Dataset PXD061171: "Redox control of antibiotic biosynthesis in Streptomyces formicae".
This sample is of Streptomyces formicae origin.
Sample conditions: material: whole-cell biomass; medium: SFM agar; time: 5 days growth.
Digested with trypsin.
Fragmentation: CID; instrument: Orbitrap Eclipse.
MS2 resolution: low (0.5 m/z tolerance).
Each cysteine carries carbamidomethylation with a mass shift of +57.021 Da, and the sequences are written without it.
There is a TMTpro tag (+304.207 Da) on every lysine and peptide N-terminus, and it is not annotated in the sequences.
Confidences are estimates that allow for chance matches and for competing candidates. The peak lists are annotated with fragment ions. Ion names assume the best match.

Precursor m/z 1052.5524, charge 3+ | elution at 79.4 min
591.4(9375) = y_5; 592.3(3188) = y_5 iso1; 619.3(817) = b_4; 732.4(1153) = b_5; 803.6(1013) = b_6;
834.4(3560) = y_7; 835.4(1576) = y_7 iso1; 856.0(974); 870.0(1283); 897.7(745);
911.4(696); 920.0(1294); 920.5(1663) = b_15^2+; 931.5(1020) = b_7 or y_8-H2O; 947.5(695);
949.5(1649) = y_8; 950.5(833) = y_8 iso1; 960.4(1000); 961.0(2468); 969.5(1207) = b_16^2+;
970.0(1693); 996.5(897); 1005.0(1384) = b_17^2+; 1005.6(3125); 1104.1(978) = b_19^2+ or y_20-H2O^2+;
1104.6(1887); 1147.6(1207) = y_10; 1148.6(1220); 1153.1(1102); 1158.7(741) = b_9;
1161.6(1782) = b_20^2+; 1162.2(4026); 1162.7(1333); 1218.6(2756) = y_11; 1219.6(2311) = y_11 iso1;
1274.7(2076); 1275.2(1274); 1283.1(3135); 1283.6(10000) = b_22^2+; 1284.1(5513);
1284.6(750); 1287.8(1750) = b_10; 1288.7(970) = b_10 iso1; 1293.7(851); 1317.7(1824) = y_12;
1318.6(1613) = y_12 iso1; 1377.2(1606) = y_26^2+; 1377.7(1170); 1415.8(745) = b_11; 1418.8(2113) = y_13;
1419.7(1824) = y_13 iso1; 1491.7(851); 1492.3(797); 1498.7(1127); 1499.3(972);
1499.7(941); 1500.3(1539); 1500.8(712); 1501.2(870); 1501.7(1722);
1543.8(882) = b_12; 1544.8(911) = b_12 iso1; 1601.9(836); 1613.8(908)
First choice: VGSALAQNLEQQGHTVAVVDQDPTAFR [high]
Modifications: only the fixed ones
Elemental formula: C130[13C]7H220N38[15N]2O45
Precursor error: +0.7 ppm
Matched intensity: 55%
Protein match: Trk system potassium uptake protein TrkA (KY5_6008c, A0A291QHN4)
Protein positions: 17-43
Taxon: Streptomyces formicae
Order not fixed by the main ion series: G2-A4, Q7-L9, G13-H14, Q21-D22, P23-R27